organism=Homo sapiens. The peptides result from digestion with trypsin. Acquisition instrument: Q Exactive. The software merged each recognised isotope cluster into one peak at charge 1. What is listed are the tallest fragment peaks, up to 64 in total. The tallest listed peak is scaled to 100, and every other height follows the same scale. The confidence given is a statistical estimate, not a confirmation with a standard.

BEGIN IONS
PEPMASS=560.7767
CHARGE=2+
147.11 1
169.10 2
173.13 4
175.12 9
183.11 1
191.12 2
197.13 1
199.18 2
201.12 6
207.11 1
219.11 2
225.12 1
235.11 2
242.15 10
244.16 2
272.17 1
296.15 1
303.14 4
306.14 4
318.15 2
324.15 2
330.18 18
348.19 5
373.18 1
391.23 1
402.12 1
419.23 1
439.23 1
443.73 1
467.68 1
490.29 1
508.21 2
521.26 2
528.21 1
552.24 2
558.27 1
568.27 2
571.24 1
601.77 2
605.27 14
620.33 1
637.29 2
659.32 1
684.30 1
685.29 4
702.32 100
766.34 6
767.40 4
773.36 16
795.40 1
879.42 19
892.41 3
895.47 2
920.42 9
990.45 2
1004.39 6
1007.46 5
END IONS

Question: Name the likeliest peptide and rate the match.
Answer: LSFAPPMSDR (confidence 0.99)

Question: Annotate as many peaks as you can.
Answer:
702.32 → y6
330.18 → b3-H2O
773.36 → y7
605.27 → y5
175.12 → y1
920.42 → y8
201.12 → b2
348.19 → b3
1007.46 → y9
685.29 → y6-NH3
306.14 → int SFA
173.13 → a2
303.14 → y5++
235.11 → int SF
191.12 → int FA-CO
219.11 → int FA
508.21 → y4
169.10 → int AP
684.30 → y6-H2O
391.23 → a4
183.11 → b2-H2O
528.21 → int PPMSD
419.23 → b4
207.11 → int SF-CO

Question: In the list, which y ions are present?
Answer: y1, y4, y5, y6, y7, y8 and y9.

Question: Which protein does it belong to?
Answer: Paired amphipathic helix protein Sin3b (SIN3B, O75182), residues 371 to 380.

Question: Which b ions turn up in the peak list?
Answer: b2, b3 and b4.

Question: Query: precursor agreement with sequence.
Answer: The error is +0.5 ppm, given a calculated m/z of 560.7764.